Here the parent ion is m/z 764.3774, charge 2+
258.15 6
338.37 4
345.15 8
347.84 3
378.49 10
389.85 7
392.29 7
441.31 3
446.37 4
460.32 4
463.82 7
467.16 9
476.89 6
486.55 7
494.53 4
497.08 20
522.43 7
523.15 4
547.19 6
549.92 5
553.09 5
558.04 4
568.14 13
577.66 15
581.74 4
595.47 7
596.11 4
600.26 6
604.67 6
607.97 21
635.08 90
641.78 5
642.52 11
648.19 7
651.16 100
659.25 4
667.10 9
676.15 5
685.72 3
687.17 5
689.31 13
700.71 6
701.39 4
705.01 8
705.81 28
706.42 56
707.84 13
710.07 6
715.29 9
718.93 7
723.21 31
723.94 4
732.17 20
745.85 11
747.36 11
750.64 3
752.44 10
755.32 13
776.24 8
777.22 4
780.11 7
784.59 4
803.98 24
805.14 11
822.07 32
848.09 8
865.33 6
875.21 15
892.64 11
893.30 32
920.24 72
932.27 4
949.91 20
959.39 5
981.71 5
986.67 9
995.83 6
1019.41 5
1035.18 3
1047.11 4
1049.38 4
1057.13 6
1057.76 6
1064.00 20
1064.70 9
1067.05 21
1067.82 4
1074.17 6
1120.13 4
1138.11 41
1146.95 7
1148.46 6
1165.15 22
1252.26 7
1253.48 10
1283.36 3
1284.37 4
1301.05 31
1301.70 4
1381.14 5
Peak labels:
* 635.08 = y6+
* 706.42 = y7+ +A
* 920.24 = y9+ +DV
* 1067.05 = y10+ +M(ox)
* 1138.11 = y11+ +A
* 651.16 = y12++ +Y
* 707.84 = y13++ +L
* 389.85 = b3+ +ILY
* 607.97 = b5+ +AM(ox)
* 723.21 = b6+ +D
* 822.07 = b7+ +V
* 893.30 = b8+ +A
* 1165.15 = b11+ +GNT
* 1252.26 = b12+ +S
* 1283.36 = y12-H2O+
* 1284.37 = y12-NH3+
* 705.01 = b6-H2O+
* 875.21 = b8-H2O+
* 932.27 = b9-H2O+
* 755.32 = prec-H2O++
Putative peptide: ILYAM(ox)DVAGNTSEK - 99%
Modified residues: oxidation on M5; Calculated monoisotopic mass: 1526.7287 Da; Mass error: +7.6 ppm; Matched intensity: 48%; Bond coverage: 10 of 13; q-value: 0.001; Protein: DNA topoisomerase 4 subunit A (parC, A0A2T5IKW7); Species: Trichococcus patagoniensis

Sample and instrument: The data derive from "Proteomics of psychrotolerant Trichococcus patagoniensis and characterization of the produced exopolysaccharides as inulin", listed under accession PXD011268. Biological source: Trichococcus patagoniensis. Digest: trypsin. Acquired on LTQ Orbitrap with CID. Fragments were measured at unit resolution, so match them within 0.5 m/z.